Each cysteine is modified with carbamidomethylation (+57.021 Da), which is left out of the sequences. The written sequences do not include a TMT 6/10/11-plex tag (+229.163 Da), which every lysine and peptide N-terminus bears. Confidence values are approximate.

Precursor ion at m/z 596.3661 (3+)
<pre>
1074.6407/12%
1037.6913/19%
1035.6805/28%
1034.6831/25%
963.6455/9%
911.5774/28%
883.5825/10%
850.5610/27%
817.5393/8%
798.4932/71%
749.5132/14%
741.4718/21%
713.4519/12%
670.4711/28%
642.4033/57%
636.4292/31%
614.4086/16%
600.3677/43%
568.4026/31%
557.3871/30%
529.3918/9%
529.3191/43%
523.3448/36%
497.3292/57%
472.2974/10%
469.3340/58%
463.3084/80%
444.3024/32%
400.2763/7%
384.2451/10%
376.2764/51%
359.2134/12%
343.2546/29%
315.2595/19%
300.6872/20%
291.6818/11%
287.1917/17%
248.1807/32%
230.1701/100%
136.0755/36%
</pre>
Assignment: ELGIVGLYLHSK, almost certain
Modifications: only the fixed ones
Calculated mass: 1786.0759 Da
Matched intensity: 56%
Backbone bonds with an ion: 11 of 11
Peak labels:
- y1, 376.2764
- y2, 463.3084
- y3, 600.3677
- y3++, 300.6872
- y4, 713.4519
- b1, 359.2134
- b2, 472.2974
- b3, 529.3191
- b4, 642.4033
- b5, 741.4718
- b6, 798.4932
- b7, 911.5774
- b8, 1074.6407
- y3-H2O++, 291.6818
- a2, 444.3024
- a4, 614.4086
- a7, 883.5825
- imm. Y, 136.0755
- whole tag, 230.1701

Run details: The sample analysed here came from Rattus norvegicus. Sample details: material: whole brain. Proteolysis was carried out with trypsin. Acquisition: HCD on Orbitrap Fusion.